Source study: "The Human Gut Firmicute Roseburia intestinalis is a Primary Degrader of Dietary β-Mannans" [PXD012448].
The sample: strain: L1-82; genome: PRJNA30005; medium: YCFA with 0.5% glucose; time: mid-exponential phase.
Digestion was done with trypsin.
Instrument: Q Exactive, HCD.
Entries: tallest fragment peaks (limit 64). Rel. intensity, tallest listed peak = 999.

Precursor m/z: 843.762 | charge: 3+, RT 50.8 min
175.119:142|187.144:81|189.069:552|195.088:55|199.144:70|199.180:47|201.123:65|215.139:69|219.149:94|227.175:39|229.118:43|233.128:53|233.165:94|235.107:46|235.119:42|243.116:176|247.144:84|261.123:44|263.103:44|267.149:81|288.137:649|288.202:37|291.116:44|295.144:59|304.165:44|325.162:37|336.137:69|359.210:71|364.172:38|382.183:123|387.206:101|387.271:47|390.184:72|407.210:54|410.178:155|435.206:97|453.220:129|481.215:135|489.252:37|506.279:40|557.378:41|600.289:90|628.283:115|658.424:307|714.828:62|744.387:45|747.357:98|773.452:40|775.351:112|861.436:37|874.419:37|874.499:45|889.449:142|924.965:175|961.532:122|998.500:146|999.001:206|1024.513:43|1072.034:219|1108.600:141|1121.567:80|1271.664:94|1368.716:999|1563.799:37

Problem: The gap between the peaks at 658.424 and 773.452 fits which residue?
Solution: That is a gap of 115.028, so it matches aspartate (D) (residue mass 115.027).

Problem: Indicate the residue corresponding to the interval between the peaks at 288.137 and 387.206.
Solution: They sit 99.069 apart, and that matches valine (V) (residue mass 99.068).

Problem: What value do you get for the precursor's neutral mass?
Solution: With 1.00728 as the proton mass, (m/z − 1.00728) × 3 = 2528.264 Da.

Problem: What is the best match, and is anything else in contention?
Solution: GMVVFFAGGTGHPYFSTDTGIVLR - 99%

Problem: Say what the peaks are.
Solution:
mz,ion
175.119,y1
288.202,y2
387.271,y3
557.378,y5
658.424,y6
773.452,y7
874.499,y8
961.532,y9
1108.600,y10
1271.664,y11
1368.716,y12
889.449,y17++
924.965,y18++
998.500,y19++
1072.034,y20++
1121.567,y21++
189.069,b2
288.137,b3
387.206,b4
744.387,y13-H2O++
359.210,a4
195.088,internal-GH
199.144,internal-VV
219.149,internal-VF-CO
233.128,internal-PY-CO
235.107,internal-FS
235.119,internal-HP
247.144,internal-VF
261.123,internal-PY
267.149,internal-FF-CO
295.144,internal-FF
999.001,y19++ isotope

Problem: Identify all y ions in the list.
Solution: y1, y2, y3, y5, y6, y7, y8, y9, y10, y11, y12, y17, y18, y19, y20 and y21.

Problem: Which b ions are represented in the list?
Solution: b2, b3 and b4.

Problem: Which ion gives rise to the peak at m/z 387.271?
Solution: At m/z 387.271 the ion is y3, which denotes the last 3 residues (VLR), charge 1+.

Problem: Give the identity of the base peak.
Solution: m/z 1368.716, ion y12, the last 12 residues (PYFSTDTGIVLR), charge 1+.